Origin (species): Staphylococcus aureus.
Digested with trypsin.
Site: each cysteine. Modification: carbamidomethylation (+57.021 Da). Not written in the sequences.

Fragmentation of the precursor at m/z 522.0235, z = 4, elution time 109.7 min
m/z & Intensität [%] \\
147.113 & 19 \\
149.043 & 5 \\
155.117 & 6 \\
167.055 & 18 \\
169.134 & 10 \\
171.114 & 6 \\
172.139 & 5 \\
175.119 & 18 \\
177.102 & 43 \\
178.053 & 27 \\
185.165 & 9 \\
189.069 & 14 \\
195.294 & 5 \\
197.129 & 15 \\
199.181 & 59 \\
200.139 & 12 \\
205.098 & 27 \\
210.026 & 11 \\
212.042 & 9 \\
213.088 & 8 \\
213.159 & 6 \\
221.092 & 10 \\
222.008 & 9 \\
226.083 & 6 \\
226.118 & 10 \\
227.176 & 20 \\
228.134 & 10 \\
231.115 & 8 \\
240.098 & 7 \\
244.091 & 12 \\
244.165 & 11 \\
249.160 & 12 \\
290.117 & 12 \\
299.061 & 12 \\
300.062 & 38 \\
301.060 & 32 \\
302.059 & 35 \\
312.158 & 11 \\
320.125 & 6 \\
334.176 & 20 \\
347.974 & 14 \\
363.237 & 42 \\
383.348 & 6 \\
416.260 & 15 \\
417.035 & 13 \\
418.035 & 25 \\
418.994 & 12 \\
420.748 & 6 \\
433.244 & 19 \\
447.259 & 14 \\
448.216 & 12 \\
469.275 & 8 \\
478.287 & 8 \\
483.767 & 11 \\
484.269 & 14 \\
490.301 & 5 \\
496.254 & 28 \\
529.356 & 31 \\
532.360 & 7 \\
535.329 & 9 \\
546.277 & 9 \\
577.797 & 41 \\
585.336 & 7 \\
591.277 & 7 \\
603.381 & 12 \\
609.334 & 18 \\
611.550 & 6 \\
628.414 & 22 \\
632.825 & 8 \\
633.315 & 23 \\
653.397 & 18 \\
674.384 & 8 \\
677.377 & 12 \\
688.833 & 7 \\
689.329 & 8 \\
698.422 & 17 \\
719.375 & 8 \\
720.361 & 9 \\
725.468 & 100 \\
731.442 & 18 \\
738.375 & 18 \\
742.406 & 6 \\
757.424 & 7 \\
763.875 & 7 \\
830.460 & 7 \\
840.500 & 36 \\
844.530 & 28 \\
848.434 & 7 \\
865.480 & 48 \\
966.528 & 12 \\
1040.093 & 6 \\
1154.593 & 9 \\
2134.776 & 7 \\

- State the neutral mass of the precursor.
  In daltons, 2084.065, from (m/z − 1.00728) × 4.

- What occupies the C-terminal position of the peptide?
  The residue is lysine (K).

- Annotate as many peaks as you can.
  199.181 is a2, 865.480 is y7, 577.797 is y10++, 633.315 is y11-NH3++, 227.176 is b2, 334.176 is internal-LYG, 433.244 is y7++, 147.113 is y1, 653.397 is y5, 447.259 is b4, 290.117 is internal-GMT, 448.216 is internal-YGLN, 966.528 is y8, 483.767 is y8++, 1154.593 is y10, 674.384 is b6, 719.375 is internal-PDKSYK, 632.825 is y11-H2O++, 848.434 is y15++, 591.277 is internal-PDKSY

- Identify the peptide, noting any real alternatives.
  ILYGLNEQGMTPDKSYKK [0.99]